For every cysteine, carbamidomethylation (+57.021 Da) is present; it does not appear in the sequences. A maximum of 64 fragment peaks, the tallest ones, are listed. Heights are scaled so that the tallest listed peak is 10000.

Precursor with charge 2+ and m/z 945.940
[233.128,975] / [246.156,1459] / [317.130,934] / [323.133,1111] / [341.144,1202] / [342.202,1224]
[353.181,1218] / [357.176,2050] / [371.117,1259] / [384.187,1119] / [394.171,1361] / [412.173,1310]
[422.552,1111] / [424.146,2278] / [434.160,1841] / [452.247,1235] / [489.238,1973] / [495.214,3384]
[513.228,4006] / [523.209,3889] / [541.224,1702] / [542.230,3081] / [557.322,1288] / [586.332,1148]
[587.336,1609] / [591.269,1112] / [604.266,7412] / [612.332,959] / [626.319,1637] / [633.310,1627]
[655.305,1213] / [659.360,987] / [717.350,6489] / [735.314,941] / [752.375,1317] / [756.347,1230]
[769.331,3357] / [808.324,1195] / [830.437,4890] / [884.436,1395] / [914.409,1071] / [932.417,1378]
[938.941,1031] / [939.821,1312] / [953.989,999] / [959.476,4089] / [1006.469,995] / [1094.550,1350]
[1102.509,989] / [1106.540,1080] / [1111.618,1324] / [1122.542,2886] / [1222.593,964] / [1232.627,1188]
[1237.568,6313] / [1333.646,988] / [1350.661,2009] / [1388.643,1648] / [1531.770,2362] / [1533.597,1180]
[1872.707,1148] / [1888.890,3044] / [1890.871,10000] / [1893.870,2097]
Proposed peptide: AED[Dehydrated]GSVIDYELIDQDAR
Probability: 55%
Other candidates: AEDGS[Dehydrated]VIDYELIDQDAR (prob. 20%); AE[Dehydrated]DGSVIDYELIDQDAR (prob. 15%)
Source protein: Annexin A2 (ANXA2, P07355)
Protein positions: 180-196
Observed mass: 1889.865 Da
Annotation (top candidate):
y2 246.156
y4 489.238
y5 604.266
y6 717.350
y7 830.437
y8 959.476
y9 1122.542
y10 1237.568
y11 1350.661
b6 541.224
b8 769.331
b5-H2O 424.146
b6-H2O 523.209
a6 513.228
precursor 1890.871
int(D[Dehydrated]GSV) 341.144
int(LID) 342.202
int(IDQ) 357.176
int(ED[Dehydrated]GS) 371.117

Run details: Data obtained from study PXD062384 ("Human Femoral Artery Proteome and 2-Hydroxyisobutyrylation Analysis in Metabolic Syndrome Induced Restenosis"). Species of origin: Homo sapiens. The proteins underwent trypsin digestion. The measurements were made on timsTOF Pro. Fragment m/z values are singly charged equivalents where a charge could be assigned, and as recorded otherwise.